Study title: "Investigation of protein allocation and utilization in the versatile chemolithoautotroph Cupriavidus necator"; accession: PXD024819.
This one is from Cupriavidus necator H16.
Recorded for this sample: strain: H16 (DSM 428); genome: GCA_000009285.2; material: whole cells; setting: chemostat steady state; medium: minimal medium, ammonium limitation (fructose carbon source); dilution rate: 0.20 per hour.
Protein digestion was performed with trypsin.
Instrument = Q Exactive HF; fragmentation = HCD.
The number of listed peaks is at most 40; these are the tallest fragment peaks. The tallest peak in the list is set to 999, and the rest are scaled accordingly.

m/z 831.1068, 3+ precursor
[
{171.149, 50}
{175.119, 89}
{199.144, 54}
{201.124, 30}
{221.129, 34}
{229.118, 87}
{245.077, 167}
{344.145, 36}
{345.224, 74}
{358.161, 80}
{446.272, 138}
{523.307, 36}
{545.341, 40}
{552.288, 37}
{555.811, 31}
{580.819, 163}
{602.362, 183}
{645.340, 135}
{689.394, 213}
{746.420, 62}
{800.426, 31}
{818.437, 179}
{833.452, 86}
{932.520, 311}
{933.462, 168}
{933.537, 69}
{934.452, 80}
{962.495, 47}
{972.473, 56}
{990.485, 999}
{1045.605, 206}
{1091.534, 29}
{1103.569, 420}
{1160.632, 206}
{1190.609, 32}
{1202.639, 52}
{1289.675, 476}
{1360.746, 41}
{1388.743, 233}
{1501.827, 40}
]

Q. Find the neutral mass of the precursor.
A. A neutral mass of 2490.299 Da follows from (m/z − 1.00728) × 3.

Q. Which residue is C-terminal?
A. R (arginine).

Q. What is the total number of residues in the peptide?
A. Length: 23 residues.

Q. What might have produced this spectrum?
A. VVIRYDSVLDEVLGDESGVTGIR
Certainty: 99%
Not ruled out: nothing close

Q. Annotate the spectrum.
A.
175.119 → y1 +R
345.224 → y3 +GI
446.272 → y4 +T
545.341 → y5 +V
602.362 → y6 +G
689.394 → y7 +S
818.437 → y8 +E
933.462 → y9 +D
990.485 → y10 +G
1103.569 → y11 +L
552.288 → y11^2+
1202.639 → y12 +V
199.144 → b2 +VV
746.420 → b6
833.452 → b7 +S
932.520 → b8 +V
1045.605 → b9 +L
523.307 → b9^2+
1160.632 → b10 +D
580.819 → b10^2+
1289.675 → b11 +E
645.340 → b11^2+
1388.743 → b12 +V
1501.827 → b13 +L
800.426 → y8-H2O
972.473 → y10-H2O
171.149 → a2
1360.746 → a12
201.124 → int(VT)
229.118 → int(LD)
245.077 → int(DE)
344.145 → int(DEV)
358.161 → int(LDE)